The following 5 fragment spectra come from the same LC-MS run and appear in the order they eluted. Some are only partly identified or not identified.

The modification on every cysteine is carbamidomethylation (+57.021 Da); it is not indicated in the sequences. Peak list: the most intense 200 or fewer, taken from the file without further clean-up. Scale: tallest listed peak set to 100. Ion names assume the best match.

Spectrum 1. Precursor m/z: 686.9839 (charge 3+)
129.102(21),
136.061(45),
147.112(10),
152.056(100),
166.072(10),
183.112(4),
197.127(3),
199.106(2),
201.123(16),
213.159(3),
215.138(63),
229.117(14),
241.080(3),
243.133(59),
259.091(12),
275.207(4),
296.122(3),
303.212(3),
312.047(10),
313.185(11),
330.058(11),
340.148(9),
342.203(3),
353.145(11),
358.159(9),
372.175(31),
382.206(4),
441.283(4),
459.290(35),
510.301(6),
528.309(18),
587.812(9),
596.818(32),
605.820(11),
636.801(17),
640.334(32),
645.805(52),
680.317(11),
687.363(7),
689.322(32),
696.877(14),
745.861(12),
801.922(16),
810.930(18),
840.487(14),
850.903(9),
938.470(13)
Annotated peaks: 147.112: y1; 275.207: y2; 459.290: y4; 938.470: y8; 243.133: b2; 372.175: b3; 129.102: y1-H2O; 441.283: y4-H2O; 528.309: y5-H3PO4; 840.487: y8-H3PO4; 605.820: y12-H3PO4(2+); 645.805: y12-H2O(2+); 689.322: y13-H3PO4(2+); 745.861: y14-H3PO4(2+); 215.138: a2; 201.123: internal-EV-CO; 213.159: internal-VL; 229.117: internal-EV; 241.080: internal-EE-H2O; 259.091: internal-EE; 313.185: internal-PSK; 340.148: internal-EEV-H2O; 342.203: internal-EVL; 358.159: internal-EEV
Proposed sequence: IEEVLS(+79.97)PEGSPSKS(+79.97)PSKK (0.50) or IEEVLSPEGS(+79.97)PSKS(+79.97)PSKK (0.45)
Measured neutral mass: 2057.930 Da

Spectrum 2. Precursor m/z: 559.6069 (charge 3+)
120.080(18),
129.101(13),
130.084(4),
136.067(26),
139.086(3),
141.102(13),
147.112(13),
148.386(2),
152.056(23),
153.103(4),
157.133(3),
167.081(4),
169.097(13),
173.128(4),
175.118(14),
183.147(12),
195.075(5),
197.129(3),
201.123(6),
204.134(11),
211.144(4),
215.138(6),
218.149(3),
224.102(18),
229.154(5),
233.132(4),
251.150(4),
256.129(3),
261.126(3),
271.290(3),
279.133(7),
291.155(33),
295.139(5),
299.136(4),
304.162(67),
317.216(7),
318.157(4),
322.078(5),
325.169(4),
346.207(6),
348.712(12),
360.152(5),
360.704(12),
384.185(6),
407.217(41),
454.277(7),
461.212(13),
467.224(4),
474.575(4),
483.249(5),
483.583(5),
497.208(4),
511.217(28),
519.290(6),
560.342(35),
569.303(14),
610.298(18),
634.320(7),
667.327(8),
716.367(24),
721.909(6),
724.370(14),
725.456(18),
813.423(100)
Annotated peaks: 147.112: y1; 204.134: y2; 317.216: y3; 454.277: y4; 569.303: y5; 716.367: y6; 813.423: y7; 407.217: y7(2+); 211.144: b2; 129.101: y1-H2O; 130.084: y1-NH3; 183.147: a2; 256.129: internal-PAS; 360.152: internal-PFD; 384.185: internal-PASQ; 610.298: internal-PFDHL; 120.080: Imm-F
Proposed sequence: IPASQT(+79.97)SVPFDHLGK (0.35) or IPAS(+79.97)QTSVPFDHLGK (0.35) or IPASQTS(+79.97)VPFDHLGK (0.30)
Measured neutral mass: 1675.799 Da

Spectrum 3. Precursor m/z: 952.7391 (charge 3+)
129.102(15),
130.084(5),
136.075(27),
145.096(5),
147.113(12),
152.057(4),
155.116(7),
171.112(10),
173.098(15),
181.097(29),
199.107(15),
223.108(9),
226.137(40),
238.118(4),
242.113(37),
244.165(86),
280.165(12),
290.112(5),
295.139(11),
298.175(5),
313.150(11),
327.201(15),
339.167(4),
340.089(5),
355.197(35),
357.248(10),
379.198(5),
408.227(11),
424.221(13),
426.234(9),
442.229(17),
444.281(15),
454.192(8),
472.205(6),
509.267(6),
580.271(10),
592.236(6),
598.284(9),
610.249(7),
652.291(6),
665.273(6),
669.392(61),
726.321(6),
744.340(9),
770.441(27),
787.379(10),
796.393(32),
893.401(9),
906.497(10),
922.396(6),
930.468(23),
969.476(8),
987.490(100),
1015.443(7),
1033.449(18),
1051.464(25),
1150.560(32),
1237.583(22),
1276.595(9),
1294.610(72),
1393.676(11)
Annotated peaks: 147.113: y1; 244.165: y2; 357.248: y3; 444.281: y4; 669.392: y6; 770.441: y7; 930.468: y8; 987.490: y9; 1150.560: y10; 1237.583: y11; 1294.610: y12; 1393.676: y13; 796.393: y15(2+); 340.089: b3; 129.102: y1-H2O; 130.084: y1-NH3; 969.476: y9-H2O; 1276.595: y12-H2O; 787.379: y15-H2O(2+); 242.113: b3-H3PO4; 355.197: b4-H3PO4; 442.229: b5-H3PO4; 145.096: a2; 171.112: internal-TP-CO; 181.097: internal-TP-H2O; 199.107: internal-TP; 280.165: internal-PTV-H2O; 295.139: internal-PQS-H2O; 298.175: internal-PTV; 313.150: internal-PQS; 426.234: internal-PQSL; 472.205: internal-PSEGT; 136.075: Imm-Y
Proposed sequence: TAS(+79.97)ISSS(+79.97)PSEGTPTVGSYGCTPQSLPK (0.35) or TAS(+79.97)ISSSPSEGT(+79.97)PTVGSYGCTPQSLPK (0.15) or T(+79.97)ASISSS(+79.97)PSEGTPTVGSYGCTPQSLPK (0.10) or TAS(+79.97)ISSSPS(+79.97)EGTPTVGSYGCTPQSLPK (0.05)
Measured neutral mass: 2855.195 Da

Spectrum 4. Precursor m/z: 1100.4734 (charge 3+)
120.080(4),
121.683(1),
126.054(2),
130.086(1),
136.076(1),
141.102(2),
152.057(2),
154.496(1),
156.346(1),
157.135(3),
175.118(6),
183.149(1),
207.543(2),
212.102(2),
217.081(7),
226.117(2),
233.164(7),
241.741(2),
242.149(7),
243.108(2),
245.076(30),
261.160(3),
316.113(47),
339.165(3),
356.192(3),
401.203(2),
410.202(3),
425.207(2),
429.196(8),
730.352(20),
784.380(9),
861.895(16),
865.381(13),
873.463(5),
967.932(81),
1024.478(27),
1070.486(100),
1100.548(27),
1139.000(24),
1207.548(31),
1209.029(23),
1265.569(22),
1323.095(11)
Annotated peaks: 175.118: y1; 425.207: y3; 730.352: y6; 1070.486: y9; 1207.548: y10; 861.895: y16(2+); 967.932: y18(2+); 1024.478: y19(2+); 245.076: b2; 316.113: b3; 429.196: b4; 784.380: b7; 1323.095: y25-H3PO4(2+); 217.081: a2; 401.203: a4; 226.117: internal-PQ; 242.149: internal-LQ; 243.108: internal-QN; 356.192: internal-LQN; 120.080: Imm-F; 136.076: Imm-Y
Proposed sequence: DEALQNIS(+79.97)ADDLPDSASQAAHPQDSAFSYR (0.90)
Measured neutral mass: 3298.398 Da

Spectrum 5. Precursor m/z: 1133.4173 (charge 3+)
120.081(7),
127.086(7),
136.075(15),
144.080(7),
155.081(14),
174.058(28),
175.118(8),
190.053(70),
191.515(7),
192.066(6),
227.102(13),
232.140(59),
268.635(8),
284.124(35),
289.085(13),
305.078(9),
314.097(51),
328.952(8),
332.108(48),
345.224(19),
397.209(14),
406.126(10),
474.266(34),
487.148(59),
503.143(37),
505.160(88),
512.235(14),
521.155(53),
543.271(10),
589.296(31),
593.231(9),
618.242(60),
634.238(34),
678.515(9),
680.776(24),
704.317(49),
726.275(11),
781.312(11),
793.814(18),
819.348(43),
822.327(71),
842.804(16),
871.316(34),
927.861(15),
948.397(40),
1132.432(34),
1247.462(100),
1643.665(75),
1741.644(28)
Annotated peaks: 175.118: y1; 232.140: y2; 345.224: y3; 474.266: y4; 589.296: y5; 704.317: y6; 819.348: y7; 948.397: y8; 842.804: y14(2+); 1741.644: y15; 871.316: y15(2+); 927.861: y16(2+); 1247.462: y11-H3PO4; 680.776: y12-H3PO4(2+); 793.814: y14-H3PO4(2+); 1643.665: y15-H3PO4; 822.327: y15-H3PO4(2+); 127.086: internal-GP-CO; 155.081: internal-GP; 227.102: internal-PE; 284.124: internal-GPE; 397.209: internal-IGPE; 120.081: Imm-F; 136.075: Imm-Y
Proposed sequence: MDT(+79.97)DLYDEFGNYIGPELDS(+79.97)DEDDDELGR (0.50) or MDTDLY(+79.97)DEFGNYIGPELDS(+79.97)DEDDDELGR (0.25) or MDTDLYDEFGNY(+79.97)IGPELDS(+79.97)DEDDDELGR (0.10)
Measured neutral mass: 3397.230 Da

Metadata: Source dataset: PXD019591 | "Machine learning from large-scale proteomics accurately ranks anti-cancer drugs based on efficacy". Biological source: Homo sapiens. Sample details: material: cancer cell line. The proteins had been digested by trypsin. Acquisition instrument: Q Exactive Plus.